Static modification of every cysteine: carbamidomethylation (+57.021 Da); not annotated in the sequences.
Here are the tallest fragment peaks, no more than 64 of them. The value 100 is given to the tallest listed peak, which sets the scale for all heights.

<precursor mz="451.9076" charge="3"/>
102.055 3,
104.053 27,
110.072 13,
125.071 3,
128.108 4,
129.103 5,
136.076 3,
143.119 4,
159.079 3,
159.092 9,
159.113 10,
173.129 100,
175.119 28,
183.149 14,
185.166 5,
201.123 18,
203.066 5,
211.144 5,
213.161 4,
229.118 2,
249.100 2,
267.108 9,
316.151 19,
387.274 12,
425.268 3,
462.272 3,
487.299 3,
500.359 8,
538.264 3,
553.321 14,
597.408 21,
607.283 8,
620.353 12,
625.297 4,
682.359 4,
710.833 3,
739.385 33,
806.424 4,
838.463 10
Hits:
1) SLSDLVGEGALHR - 0.99
Modifications: none
Calculated mass: 1352.7048 Da
Explained intensity: 60%
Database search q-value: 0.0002
Neutral mass: 1352.701 Da
Stretches of unproven order: S1-L2, S3-L5, G9-A10, L11-H12
Fragment matches: E immonium = 102.06, H immonium = 110.07, a2 = 173.13, y1 = 175.12, internal-LV-CO = 185.17, b2 = 201.12, internal-SD = 203.07, internal-LV = 213.16, internal-DL = 229.12, internal-LSD = 316.15, y3 = 425.27, y5 = 553.32, y6 = 682.36, y7 = 739.39, y8 = 838.46
Looks chimeric with: HEGTISMPIVIR [z=3] - b2 = 267.11, y3 = 387.27, y4 = 500.36, b5 = 538.26, y5 = 597.41, b6 = 625.30

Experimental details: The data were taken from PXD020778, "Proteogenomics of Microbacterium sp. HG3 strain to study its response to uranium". The biological source of the sample is Microbacterium sp. Conditions of this sample: strain: HG3. Proteolysis: trypsin. What were the spectra measured on? Q Exactive HF.